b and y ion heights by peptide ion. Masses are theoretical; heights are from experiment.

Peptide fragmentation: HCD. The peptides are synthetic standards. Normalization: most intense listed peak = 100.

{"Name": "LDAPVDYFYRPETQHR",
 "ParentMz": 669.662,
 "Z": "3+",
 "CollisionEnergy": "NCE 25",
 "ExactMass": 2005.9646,
 "x": [175.119, 229.118, 300.155, 312.178, 384.193, 397.208, 462.244, 496.277, 541.284, 543.776, 611.304, 617.310, 620.803, 669.330, 670.327, 698.841, 756.355, 767.379, 774.367, 805.889, 854.416, 889.934, 916.934, 947.448],
 "rel_int": [2, 50, 18, 1, 1, 1, 2, 1, 1, 5, 1, 9, 1, 3, 6, 18, 36, 3, 1, 27, 100, 45, 1, 30],
 "assignment": ["y1+", "b2+", "b3+", "y2+", "y6++", "b4+", "y7++", "b5+", "y4+", "y8++", "b6+", "y9++", "b10++", "b11++", "y5+", "y10++", "y11++", "y6+", "b7+", "y12++", "y13++", "y14++", "b15++", "y15++"]}

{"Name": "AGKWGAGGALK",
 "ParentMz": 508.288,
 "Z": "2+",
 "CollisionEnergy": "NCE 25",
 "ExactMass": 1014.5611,
 "x": [147.113, 257.161, 260.197, 378.693, 443.240, 444.259, 445.277, 472.769, 500.262, 516.314, 571.299, 573.336, 756.379, 759.415, 869.463],
 "rel_int": [27, 25, 7, 3, 40, 47, 8, 26, 10, 8, 6, 76, 14, 100, 12],
 "assignment": ["y1+", "b3+", "y2+", "b9++", "b4+", "y9++", "y5+", "y10++", "b5+", "y6+", "b6+", "y7+", "b9+", "y8+", "b10+"]}

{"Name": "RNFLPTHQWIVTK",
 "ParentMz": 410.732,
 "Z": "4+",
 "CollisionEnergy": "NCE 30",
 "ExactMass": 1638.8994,
 "x": [147.113, 248.160, 271.151, 347.229, 370.542, 418.220, 456.259, 457.259, 497.764, 506.782, 531.304, 555.309, 646.392, 774.451, 911.510, 1012.557],
 "rel_int": [18, 19, 27, 9, 2, 100, 21, 2, 2, 10, 12, 25, 5, 8, 8, 2],
 "assignment": ["y1+", "y2+", "b2+", "y3+", "y9+++", "b3+", "y7++", "y11+++", "b8++", "y8++", "b4+", "y9++", "y5+", "y6+", "y7+", "y8+"]}

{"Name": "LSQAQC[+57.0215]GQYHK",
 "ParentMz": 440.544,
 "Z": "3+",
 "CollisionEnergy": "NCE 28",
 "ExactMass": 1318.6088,
 "x": [147.113, 201.123, 284.172, 396.677, 400.219, 447.235, 460.706, 496.224, 560.254, 603.770, 632.315, 792.346, 920.404, 991.441],
 "rel_int": [9, 19, 8, 4, 4, 11, 5, 39, 23, 100, 20, 25, 11, 23],
 "assignment": ["y1+", "b2+", "y2+", "y6++", "b4+", "y3+", "y7++", "y8++", "y9++", "y10++", "y5+", "y6+", "y7+", "y8+"]}

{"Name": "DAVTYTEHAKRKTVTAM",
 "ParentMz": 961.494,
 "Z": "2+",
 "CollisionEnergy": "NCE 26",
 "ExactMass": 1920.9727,
 "x": [187.071, 221.095, 286.140, 322.143, 387.187, 421.212, 522.259, 571.827, 636.348, 650.354, 686.872, 700.868, 751.392, 768.404, 800.926, 806.455, 818.927, 851.450, 868.462, 886.968, 903.980, 917.400, 934.550, 988.437, 1005.587, 1116.532, 1142.646, 1271.689, 1372.737],
 "rel_int": [6, 2, 10, 2, 14, 3, 4, 7, 4, 8, 10, 10, 18, 14, 77, 16, 30, 43, 12, 100, 48, 8, 13, 11, 15, 7, 16, 6, 8],
 "assignment": ["b2+", "y2+", "b3+", "y3+", "b4+", "y4+", "y5+", "y10++", "y11++", "y6+", "y12++", "b12++", "b13++", "y13++", "b14++", "y7+", "y14++", "b15++", "y15++", "b16++", "y16++", "b8+", "y8+", "b9+", "y9+", "b10+", "y10+", "y11+", "y12+"]}

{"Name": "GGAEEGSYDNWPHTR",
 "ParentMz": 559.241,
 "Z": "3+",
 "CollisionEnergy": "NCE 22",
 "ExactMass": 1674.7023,
 "x": [115.050, 175.119, 186.087, 255.643, 276.167, 315.130, 348.682, 405.704, 413.226, 444.173, 463.217, 501.194, 510.278, 544.749, 588.265, 616.776, 681.297, 696.358, 745.818, 781.337, 925.427],
 "rel_int": [2, 4, 16, 5, 2, 21, 2, 3, 2, 15, 7, 2, 28, 16, 18, 100, 75, 3, 33, 6, 2],
 "assignment": ["b2+", "y1+", "b3+", "y4++", "y2+", "b4+", "y5++", "y6++", "y3+", "b5+", "y7++", "b6+", "y4+", "y8++", "y9++", "y10++", "y11++", "y5+", "y12++", "y13++", "y7+"]}

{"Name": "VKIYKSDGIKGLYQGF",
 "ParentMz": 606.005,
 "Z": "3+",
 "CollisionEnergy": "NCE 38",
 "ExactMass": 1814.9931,
 "x": [166.086, 223.108, 228.171, 341.255, 351.166, 360.226, 417.740, 504.318, 595.351, 651.893, 719.445, 812.430, 891.493, 982.536, 1004.578, 1097.563, 1132.672, 1184.595, 1302.778],
 "rel_int": [100, 37, 26, 14, 1, 1, 2, 3, 3, 2, 3, 4, 2, 2, 4, 2, 1, 1, 1],
 "assignment": ["y1+", "y2+", "b2+", "b3+", "y3+", "b6++", "b7++", "b4+", "b11++", "b12++", "b6+", "y7+", "b8+", "y9+", "b9+", "y10+", "b10+", "y11+", "b12+"]}